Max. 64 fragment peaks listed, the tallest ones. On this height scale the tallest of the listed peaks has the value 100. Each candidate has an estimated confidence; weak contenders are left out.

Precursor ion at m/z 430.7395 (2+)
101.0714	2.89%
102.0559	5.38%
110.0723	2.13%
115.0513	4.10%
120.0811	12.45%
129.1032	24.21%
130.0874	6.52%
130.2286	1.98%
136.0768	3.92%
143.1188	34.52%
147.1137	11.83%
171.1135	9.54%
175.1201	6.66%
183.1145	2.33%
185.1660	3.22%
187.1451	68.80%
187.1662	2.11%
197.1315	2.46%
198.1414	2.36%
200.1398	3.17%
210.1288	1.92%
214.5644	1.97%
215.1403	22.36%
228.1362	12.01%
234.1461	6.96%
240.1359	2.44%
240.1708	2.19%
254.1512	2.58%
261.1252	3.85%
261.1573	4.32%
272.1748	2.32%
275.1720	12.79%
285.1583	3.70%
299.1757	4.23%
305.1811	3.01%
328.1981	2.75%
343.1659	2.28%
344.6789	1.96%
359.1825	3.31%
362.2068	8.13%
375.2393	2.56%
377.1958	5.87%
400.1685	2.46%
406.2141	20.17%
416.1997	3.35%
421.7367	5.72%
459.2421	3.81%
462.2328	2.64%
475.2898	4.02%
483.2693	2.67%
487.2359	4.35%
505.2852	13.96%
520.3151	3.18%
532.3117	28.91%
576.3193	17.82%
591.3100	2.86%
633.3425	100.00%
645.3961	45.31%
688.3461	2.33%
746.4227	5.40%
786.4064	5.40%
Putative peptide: GGLGAVMGAK
Estimated probability: 0.99
Could also be: n/a
Modified residues: none
Formula: C36H65N11O11S
Theoretical neutral mass: 859.4586 Da
Mass error: +6.8 ppm
Matched intensity: 41%
Cleavages seen: 7 of 9
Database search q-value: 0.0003
Protein match: Aldehyde ferredoxin oxidoreductase (C3Y92_00790, A0A4V0YQC8)
Position in protein: 187-196
Residues whose order the peaks leave open: G8-A9
Labelled peaks:
- b2, 115.0513
- y1-H2O, 129.1032
- y1-NH3, 130.0874
- y1, 147.1137
- a3, 200.1398
- b3-H2O, 210.1288
- b3, 228.1362
- y3, 275.1720
- b4, 285.1583
- GLGA internal, 299.1757
- y4, 406.2141
- precursor-H2O++, 421.7367
- y5, 505.2852
- y6, 576.3193
- y7, 633.3425
- y8, 746.4227

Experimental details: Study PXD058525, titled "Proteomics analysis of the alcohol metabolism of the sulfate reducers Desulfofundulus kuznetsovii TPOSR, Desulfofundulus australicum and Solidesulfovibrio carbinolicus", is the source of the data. The sample: material: cells; genotype: wild type; treatment: electron donor: methanol; dose: 20 mM; medium: sulfate basal medium with cobalt and vitamin B12; time: mid-exponential phase. Proteolysis: trypsin. Precursors were fragmented using HCD; instrument: Orbitrap Exploris 480.